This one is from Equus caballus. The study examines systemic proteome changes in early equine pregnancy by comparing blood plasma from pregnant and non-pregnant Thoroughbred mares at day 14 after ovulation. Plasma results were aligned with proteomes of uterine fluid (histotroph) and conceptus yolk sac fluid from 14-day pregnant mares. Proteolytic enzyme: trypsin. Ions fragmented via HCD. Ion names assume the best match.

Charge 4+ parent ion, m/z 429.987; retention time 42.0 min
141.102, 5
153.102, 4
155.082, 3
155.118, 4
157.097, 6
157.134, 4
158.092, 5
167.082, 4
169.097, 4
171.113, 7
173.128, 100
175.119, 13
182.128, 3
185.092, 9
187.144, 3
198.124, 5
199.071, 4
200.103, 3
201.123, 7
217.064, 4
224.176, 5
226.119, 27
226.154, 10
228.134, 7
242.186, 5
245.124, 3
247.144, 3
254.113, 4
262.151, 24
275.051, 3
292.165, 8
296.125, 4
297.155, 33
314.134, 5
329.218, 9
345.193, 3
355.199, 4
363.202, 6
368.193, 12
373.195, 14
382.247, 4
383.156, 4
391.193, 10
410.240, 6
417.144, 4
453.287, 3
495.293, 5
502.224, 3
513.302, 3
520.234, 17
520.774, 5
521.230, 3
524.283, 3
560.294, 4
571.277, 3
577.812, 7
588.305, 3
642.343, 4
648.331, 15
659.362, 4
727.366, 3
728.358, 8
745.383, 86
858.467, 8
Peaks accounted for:
m/z 175.12: y(1)
m/z 262.15: y(2)
m/z 391.19: y(3)
m/z 520.23: y(4)
m/z 648.33: y(5)
m/z 745.38: y(6)
m/z 373.20: y(6)^2
m/z 858.47: y(7)
m/z 577.81: y(10)^2
m/z 201.12: b(2)
m/z 158.09: y(1)-17
m/z 245.12: y(2)-17
m/z 502.22: y(4)-18
m/z 727.37: y(6)-18
m/z 728.36: y(6)-17
m/z 520.77: y(9)-17^2
m/z 173.13: a(2)
m/z 141.10: internal AP-28
m/z 169.10: internal AP
m/z 198.12: internal PQ-28
m/z 200.10: internal QA
m/z 226.12: internal PQ
m/z 226.15: internal PK
m/z 292.17: internal YK
m/z 297.16: internal APQ
m/z 355.20: internal PKE
m/z 363.20: internal YKA
m/z 368.19: internal APQA
m/z 410.24: internal PQAI
Putative peptide: SLYKAPQAIPKEESR
Match confidence: near certain
Lower-ranked matches: n/a
PTMs: none
Explained intensity: 75%
Bonds covered: 9 of 14
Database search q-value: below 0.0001
Protein: Radial spoke head component 4A (RSPH4A, F6Q808)
Position in protein: 406-420
Precursor neutral mass: 1715.919 Da
Stretches of unproven order: S1-L2, Y3-A5, P6-A8